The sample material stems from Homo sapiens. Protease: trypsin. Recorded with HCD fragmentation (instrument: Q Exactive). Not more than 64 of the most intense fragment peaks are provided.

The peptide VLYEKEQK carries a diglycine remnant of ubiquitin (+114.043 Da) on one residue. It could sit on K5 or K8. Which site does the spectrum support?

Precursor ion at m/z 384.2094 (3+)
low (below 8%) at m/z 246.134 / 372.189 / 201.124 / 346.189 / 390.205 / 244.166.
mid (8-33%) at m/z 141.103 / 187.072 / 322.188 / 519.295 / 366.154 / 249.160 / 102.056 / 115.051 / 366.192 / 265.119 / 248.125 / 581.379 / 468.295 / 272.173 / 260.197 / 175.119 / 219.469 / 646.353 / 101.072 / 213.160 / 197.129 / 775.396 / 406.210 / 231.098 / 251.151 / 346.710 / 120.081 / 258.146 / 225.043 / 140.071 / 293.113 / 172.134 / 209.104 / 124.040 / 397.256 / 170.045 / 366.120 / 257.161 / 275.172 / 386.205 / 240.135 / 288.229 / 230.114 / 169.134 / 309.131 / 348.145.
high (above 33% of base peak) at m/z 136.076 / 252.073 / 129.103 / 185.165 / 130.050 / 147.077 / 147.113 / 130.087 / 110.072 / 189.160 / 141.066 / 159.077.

K5 fits y1 at 147.113 and y2 at 275.172; the alternative, K8, fails to. The location is K5: VLYEK[GG]EQK.

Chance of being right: 0.99
Fragment annotation: 101.07 (imm Q), 102.06 (imm E), 129.10 (y1-H2O), 130.09 (y1-NH3), 136.08 (imm Y), 147.11 (y1), 185.17 (a2), 213.16 (b2), 257.16 (y2-H2O), 258.15 (y2-NH3), 275.17 (y2), 386.21 (y3-H2O), 646.35 (y4), 775.40 (y5)